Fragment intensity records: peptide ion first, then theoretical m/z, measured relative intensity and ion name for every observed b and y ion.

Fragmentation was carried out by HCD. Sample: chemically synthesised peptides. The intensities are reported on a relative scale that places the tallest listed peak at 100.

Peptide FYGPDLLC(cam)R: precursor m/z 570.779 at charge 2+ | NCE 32
[175.119,4] y1
[311.139,10] b2
[335.150,6] y2
[368.160,4] b3
[387.202,18] y6^2
[415.713,7] y7^2
[448.234,12] y3
[497.245,2] y8^2
[561.318,18] y4
[676.345,13] y5
[773.397,20] y6
[830.419,100] y7
[993.482,10] y8

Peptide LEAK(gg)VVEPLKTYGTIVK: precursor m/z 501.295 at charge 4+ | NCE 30
[147.113,15] y1
[243.134,29] b2
[246.181,12] y2
[278.658,3] b4^2
[328.192,5] b5^2
[359.265,3] y3
[373.897,12] y10^3
[377.727,1] b6^2
[442.248,2] b7^2
[455.274,14] y8^2
[460.313,1] y4
[511.816,6] y9^2
[517.334,10] y5
[556.309,8] b4
[560.342,100] y10^2
[563.670,4] y14^3
[587.349,10] y15^3
[611.364,2] b10^2
[624.864,17] y11^2
[655.377,21] b5
[674.398,19] y12^2
[680.398,10] y6
[723.932,16] y13^2
[743.419,1] b12^2
[754.446,6] b6
[781.445,25] y7
[845.001,1] y14^2
[883.488,1] b7
[909.540,18] y8
[1022.624,5] y9
[1119.677,5] y10

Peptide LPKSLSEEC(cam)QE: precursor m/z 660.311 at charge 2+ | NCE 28
[148.060,41] y1
[211.144,21] b2
[276.119,66] y2
[339.239,27] b3
[378.219,2] b7^2
[426.271,19] b4
[436.150,54] y3
[442.740,16] b8^2
[522.755,34] b9^2
[539.355,36] b5
[565.192,13] y4
[586.784,55] b10^2
[603.769,100] y10^2
[626.387,23] b6
[694.235,5] y5
[755.430,38] b7
[781.267,12] y6
[884.472,77] b8
[894.351,2] y7
[981.383,6] y8
[1044.503,59] b9
[1109.478,16] y9
[1172.562,15] b10
[1206.531,15] y10